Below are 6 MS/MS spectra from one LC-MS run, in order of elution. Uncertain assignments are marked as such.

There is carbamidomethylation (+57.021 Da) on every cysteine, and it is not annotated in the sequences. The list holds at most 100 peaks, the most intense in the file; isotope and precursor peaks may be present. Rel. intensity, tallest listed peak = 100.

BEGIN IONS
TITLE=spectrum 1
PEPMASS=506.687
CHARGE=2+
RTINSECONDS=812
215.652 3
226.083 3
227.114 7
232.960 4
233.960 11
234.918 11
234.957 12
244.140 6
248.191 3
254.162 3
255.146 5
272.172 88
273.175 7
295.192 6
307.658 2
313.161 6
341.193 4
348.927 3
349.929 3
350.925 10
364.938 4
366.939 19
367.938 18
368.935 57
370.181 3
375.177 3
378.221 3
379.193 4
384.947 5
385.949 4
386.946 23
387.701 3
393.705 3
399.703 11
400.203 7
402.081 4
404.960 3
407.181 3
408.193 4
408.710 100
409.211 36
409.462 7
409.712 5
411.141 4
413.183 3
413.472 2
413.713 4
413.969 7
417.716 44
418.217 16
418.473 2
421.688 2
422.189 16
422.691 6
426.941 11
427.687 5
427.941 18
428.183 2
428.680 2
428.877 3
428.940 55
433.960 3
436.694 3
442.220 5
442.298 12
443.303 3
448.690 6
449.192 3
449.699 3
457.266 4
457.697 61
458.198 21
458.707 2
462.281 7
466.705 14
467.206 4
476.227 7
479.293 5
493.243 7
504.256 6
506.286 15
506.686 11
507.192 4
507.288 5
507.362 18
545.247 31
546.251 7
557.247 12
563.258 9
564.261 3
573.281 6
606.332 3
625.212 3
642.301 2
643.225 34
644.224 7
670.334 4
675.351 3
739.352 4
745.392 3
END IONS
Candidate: unassigned

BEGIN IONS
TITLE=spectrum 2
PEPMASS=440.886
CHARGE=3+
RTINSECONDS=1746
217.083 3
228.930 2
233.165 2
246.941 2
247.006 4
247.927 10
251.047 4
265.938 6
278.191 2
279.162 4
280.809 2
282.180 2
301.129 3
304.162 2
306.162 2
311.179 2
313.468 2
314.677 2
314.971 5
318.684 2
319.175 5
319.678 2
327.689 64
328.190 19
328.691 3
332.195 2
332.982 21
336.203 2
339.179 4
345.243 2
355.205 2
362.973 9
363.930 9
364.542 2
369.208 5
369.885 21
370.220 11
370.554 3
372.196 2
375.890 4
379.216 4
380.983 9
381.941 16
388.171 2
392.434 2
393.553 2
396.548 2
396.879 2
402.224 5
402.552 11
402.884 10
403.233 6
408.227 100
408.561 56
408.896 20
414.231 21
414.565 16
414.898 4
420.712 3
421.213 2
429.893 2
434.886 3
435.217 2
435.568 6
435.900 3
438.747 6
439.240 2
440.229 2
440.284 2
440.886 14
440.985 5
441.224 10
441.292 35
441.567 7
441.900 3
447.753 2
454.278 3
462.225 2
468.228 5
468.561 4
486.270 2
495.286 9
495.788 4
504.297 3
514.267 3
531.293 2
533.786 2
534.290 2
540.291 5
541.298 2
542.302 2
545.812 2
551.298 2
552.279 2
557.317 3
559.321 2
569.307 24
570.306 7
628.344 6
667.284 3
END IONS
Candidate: DTLRT[Phospho]PPRER
Confidence in the match: long shot
Not ruled out: none
What each peak is:
304.162  y2
557.317  y4
279.162  y4++
327.689  y5++
217.083  b2
486.270  b4
667.284  b5
540.291  y4-NH3
318.684  y5-H2O++
319.175  y5-NH3++
369.208  y6-H3PO4++
569.307  b5-H3PO4
408.227  precursor-H3PO4+++
434.886  precursor-H2O+++
440.886  precursor+++
319.678  y5-NH3++ 13C
328.190  y5++ 13C
328.691  y5++ 13C2
408.561  precursor-H3PO4+++ 13C
408.896  precursor-H3PO4+++ 13C2
435.217  precursor-H2O+++ 13C
441.224  precursor+++ 13C
541.298  y4-NH3 13C
570.306  b5-H3PO4 13C

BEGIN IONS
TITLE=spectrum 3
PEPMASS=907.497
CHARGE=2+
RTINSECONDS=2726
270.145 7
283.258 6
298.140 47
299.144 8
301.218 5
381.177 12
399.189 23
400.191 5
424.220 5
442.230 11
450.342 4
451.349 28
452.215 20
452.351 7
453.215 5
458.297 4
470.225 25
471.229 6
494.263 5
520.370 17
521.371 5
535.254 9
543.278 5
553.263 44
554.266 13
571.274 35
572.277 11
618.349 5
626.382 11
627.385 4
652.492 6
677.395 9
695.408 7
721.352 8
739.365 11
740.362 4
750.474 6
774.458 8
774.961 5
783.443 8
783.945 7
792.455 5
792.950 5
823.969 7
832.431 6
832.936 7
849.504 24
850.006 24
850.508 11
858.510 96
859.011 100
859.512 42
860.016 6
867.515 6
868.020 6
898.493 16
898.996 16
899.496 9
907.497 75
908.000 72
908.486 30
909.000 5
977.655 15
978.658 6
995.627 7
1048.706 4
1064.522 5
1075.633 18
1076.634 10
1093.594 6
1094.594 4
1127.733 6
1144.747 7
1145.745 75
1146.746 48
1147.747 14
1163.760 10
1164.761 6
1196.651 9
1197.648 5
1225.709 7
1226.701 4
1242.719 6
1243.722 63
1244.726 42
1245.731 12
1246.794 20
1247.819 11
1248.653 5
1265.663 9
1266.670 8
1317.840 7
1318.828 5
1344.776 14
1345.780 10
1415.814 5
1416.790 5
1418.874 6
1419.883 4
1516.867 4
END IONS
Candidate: not identified

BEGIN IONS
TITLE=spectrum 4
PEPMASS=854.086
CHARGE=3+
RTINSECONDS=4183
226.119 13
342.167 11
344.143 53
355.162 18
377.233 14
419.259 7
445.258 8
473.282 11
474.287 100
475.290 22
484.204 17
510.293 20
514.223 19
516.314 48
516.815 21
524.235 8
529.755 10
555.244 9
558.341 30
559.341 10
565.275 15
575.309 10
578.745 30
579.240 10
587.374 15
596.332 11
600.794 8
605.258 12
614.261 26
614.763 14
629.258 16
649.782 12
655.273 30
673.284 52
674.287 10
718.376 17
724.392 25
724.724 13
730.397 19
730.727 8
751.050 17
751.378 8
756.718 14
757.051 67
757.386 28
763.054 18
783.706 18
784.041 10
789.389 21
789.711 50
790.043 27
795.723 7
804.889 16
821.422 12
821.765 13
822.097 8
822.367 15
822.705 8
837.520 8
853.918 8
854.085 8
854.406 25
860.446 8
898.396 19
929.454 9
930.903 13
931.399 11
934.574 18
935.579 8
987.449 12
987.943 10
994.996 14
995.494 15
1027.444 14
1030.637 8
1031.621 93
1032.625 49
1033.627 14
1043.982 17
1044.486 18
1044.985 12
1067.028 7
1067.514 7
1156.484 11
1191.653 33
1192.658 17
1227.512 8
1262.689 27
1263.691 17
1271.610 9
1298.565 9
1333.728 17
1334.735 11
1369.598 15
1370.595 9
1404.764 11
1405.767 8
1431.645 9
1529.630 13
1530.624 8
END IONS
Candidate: unknown

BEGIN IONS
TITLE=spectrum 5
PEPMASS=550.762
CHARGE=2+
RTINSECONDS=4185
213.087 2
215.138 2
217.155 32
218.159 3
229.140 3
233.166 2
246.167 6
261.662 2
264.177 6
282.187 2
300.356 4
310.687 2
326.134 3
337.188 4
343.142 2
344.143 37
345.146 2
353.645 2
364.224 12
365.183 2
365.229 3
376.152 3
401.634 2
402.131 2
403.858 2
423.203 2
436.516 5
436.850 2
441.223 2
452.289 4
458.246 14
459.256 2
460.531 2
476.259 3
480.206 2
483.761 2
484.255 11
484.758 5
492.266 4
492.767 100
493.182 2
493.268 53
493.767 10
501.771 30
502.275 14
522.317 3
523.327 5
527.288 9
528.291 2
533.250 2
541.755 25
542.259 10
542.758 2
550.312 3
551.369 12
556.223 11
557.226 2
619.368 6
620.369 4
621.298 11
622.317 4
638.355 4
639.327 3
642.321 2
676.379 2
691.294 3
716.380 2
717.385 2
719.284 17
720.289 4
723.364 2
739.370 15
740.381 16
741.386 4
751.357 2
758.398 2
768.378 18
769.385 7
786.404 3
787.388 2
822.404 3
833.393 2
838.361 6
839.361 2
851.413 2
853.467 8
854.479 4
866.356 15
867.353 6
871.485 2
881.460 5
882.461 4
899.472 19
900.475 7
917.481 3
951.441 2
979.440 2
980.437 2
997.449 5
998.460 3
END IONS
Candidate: none found

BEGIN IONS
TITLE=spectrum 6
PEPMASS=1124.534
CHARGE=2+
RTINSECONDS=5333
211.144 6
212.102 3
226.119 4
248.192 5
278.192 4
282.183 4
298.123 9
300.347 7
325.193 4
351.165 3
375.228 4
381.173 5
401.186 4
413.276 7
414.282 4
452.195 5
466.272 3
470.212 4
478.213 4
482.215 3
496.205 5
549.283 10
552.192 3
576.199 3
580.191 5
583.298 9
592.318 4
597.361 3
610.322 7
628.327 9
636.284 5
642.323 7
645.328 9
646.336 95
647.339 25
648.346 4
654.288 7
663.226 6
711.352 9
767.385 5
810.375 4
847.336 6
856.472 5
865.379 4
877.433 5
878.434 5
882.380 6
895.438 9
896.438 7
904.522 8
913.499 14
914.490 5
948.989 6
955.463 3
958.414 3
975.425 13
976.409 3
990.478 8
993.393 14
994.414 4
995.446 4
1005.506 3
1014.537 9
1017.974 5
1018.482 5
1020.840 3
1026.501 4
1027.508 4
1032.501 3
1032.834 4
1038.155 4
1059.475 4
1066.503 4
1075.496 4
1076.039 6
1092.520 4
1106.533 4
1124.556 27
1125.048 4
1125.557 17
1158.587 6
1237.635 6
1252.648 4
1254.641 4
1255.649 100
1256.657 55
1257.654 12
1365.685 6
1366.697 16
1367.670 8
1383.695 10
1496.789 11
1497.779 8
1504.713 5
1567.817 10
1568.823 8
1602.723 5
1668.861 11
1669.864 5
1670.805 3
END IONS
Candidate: no confident match

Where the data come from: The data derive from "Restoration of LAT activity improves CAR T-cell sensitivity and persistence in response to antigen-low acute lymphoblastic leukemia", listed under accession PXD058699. Species: Homo sapiens. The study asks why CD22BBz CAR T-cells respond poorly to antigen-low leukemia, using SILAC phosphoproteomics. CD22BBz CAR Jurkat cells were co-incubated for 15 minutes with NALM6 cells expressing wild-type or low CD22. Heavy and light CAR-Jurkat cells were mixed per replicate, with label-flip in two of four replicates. Conditions of this sample: strain: Jurkat (CD22BBz CAR clone) co-incubated with NALM6; material: cells; time: 15 min co-incubation; extract: phosphopeptides (TiO2 and Fe-NTA enrichment); fraction: high pH fraction 11. Proteins were proteolysed with trypsin. Spectra were recorded on Q Exactive HF-X using HCD fragmentation.